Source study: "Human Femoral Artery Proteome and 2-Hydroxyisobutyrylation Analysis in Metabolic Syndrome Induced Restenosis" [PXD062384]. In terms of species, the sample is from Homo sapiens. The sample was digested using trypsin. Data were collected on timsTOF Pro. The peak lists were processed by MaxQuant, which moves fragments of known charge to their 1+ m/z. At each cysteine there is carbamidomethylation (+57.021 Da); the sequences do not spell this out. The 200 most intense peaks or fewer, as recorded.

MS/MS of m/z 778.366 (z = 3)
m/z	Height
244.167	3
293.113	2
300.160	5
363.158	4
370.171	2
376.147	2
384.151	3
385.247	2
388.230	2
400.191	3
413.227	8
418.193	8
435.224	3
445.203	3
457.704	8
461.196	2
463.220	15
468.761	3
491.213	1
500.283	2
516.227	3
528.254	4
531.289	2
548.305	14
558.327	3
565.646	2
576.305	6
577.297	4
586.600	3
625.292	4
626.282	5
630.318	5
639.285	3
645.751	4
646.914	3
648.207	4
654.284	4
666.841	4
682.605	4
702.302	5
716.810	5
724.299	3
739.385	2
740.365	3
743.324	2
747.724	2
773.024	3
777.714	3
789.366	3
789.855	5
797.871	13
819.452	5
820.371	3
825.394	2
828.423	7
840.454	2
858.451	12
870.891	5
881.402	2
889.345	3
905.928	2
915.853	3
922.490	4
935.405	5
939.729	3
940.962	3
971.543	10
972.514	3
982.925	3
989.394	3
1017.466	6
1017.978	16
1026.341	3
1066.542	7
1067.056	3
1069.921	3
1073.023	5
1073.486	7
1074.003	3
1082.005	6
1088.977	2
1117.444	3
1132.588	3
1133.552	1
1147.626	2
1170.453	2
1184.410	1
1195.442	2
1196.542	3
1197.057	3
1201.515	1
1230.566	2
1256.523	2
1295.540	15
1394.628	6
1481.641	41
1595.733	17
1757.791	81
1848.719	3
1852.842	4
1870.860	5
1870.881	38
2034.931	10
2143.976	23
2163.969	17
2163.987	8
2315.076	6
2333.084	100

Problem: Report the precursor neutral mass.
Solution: The expression (m/z − 1.00728) × 3 evaluates to 2332.076 Da.

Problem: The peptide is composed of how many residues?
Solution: Residue count: 19.

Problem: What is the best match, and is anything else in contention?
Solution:
1. GLEYLYLSVHDEDRDDHTR: 0.99

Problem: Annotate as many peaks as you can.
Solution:
300.160: b3
400.191: y6 2+
413.227: y3
435.224: a4
445.203: b4-H2O
457.704: y7 2+
463.220: b4
528.254: y4
576.305: b5
789.366: y13-NH3 2+
797.871: y13 2+
870.891: y14-NH3 2+
1017.466: y16 2+
1073.486: y17-NH3 2+
1082.005: y17 2+
1295.540: y10
1394.628: y11
1481.641: y12
1757.791: y14
1852.842: y15-H2O
1870.860: y15
2333.084: precursor

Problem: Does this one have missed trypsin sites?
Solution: Yes, 1; the enzyme did not cut after R14.

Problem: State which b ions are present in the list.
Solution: b3, b4 and b5.

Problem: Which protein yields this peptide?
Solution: Cytoplasmic dynein 1 light intermediate chain 2 (DYNC1LI2, O43237), residues 85 to 103.